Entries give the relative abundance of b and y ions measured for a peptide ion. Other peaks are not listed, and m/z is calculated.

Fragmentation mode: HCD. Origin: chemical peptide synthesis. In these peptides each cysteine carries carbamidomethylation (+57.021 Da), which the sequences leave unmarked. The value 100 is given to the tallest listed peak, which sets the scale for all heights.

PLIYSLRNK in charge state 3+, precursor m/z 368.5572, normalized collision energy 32
147.113 7 y1
211.144 30 b2
261.156 4 y2
309.190 3 y5^2+
324.228 7 b3
390.722 23 y6^2+
417.257 8 y3
447.264 7 y7^2+
503.806 3 y8^2+
530.341 12 y4
617.373 70 y5
780.436 100 y6
893.520 12 y7

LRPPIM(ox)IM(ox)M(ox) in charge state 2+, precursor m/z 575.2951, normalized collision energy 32
166.053 91 y1
270.192 100 b2
289.195 2 b5^2+
313.089 70 y2
362.712 56 b6^2+
419.254 18 b7^2+
426.173 13 y3
492.772 12 b8^2+
573.208 4 y4
577.382 32 b5
724.417 68 b6
783.345 2 y6
837.502 44 b7
880.398 55 y7
984.537 33 b8

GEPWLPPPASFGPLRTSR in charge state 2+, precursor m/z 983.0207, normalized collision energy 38
175.119 12 y1
187.071 3 b2
262.151 2 y2
363.199 6 y3
470.203 17 b4
583.287 11 b5
594.828 13 y11^2+
643.354 46 y12^2+
691.881 100 y13^2+
748.423 6 y14^2+
786.458 2 y7
889.989 28 y16^2+
1020.559 2 y9
1091.596 2 y10
1188.648 6 y11
1285.701 12 y12
1382.754 40 y13

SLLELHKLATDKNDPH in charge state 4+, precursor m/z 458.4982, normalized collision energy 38
156.077 80 y1
201.123 16 b2
253.130 100 y2
305.651 1 y5^2+
314.207 1 b3
368.156 3 y3
380.200 8 y10^3+
425.886 1 y11^3+
449.207 1 y8^2+
482.199 5 y4
569.796 2 y10^2+
610.294 4 y5
638.326 2 y11^2+
694.868 1 y12^2+
725.321 2 y6
826.369 3 y7
897.406 3 y8
1010.490 4 y9
1138.585 2 y10

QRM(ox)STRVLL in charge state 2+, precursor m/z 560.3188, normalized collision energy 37
245.186 46 y2
285.167 58 b2
388.695 54 b6^2+
494.771 28 b8^2+
500.355 48 y4
601.403 95 y5
688.435 100 y6
835.471 27 y7

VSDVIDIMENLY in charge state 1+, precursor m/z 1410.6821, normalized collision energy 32
182.081 2 y1
187.108 15 b2
295.165 2 y2
302.135 100 b3
401.203 64 b4
514.287 30 b5
629.314 95 b6
742.398 32 b7
873.439 7 b8
1002.481 5 b9
1116.524 3 b10
1229.608 9 b11

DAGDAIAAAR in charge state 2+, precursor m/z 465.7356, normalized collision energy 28
175.119 17 y1
187.071 89 b2
244.093 34 b3
246.156 8 y2
317.193 23 y3
359.120 23 b4
388.230 100 y4
430.157 21 b5
501.314 43 y5
543.241 2 b6
572.352 31 y6
687.378 6 y7
744.400 19 y8

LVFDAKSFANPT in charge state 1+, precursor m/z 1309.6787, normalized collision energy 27
213.160 7 b2
217.118 2 y2
360.228 2 b3
402.198 1 y4
475.255 11 b4
546.292 28 b5
549.267 3 y5
636.299 2 y6
674.387 19 b6
761.419 28 b7
764.394 12 y7
835.431 19 y8
908.488 22 b8
950.458 3 y9
979.525 55 b9
1093.568 100 b10
1097.526 6 y10
1190.620 11 b11

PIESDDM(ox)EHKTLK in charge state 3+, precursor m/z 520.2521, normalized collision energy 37
147.113 100 y1
211.144 81 b2
260.197 43 y2
313.703 11 y5^2+
340.187 22 b3
361.245 59 y3
378.224 1 y6^2+
451.742 14 y7^2+
489.340 41 y4
509.255 19 y8^2+
542.246 15 b5
566.769 13 y9^2+
599.756 4 b10^2+
610.285 36 y10^2+
626.398 41 y5
650.280 3 b11^2+
657.273 21 b6
674.806 25 y11^2+
731.348 12 y12^2+
755.441 17 y6
902.476 6 y7
933.351 1 b8
1017.503 5 y8
1132.530 5 y9
1219.562 11 y10
1348.605 3 y11

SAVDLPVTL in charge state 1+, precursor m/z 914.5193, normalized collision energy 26
233.150 10 y2
373.172 15 b4
429.271 100 y4
486.256 24 b5
583.309 10 b6
682.377 10 b7
783.425 11 b8